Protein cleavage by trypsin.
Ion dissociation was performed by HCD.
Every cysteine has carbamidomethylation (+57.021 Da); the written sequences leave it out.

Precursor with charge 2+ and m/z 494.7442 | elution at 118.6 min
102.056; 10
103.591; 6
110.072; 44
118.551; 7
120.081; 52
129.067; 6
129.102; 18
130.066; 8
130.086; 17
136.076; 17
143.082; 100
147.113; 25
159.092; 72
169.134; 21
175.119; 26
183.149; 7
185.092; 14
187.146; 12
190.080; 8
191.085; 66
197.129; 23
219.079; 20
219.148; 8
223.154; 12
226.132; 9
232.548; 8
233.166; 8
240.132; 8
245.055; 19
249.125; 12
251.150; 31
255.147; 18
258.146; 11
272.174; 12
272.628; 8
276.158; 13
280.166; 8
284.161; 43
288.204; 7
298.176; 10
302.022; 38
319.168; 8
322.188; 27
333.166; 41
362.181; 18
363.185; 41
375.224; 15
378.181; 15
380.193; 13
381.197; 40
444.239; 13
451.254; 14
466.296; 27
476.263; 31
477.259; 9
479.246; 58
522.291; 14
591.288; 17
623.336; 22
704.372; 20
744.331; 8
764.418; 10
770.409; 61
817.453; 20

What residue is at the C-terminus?
That is lysine (K).

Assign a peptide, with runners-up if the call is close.
SMFTFVEK
Posterior probability: 99%
Also possible: none found

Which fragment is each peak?
147.113 is y1, 276.158 is y2, 375.224 is y3, 522.291 is y4, 623.336 is y5, 770.409 is y6, 219.079 is b2, 129.102 is y1-H2O, 130.086 is y1-NH3, 258.146 is y2-H2O, 191.085 is a2, 102.056 is E immonium, 120.081 is F immonium

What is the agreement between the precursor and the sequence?
The calculated m/z comes out at 494.7441, for an error of +0.3 ppm.

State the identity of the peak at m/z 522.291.
What appears at m/z 522.291 is y4, namely the last 4 residues (FVEK), charge 1+.

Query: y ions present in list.
y1, y2, y3, y4, y5 and y6.

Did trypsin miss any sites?
Missed sites: 0.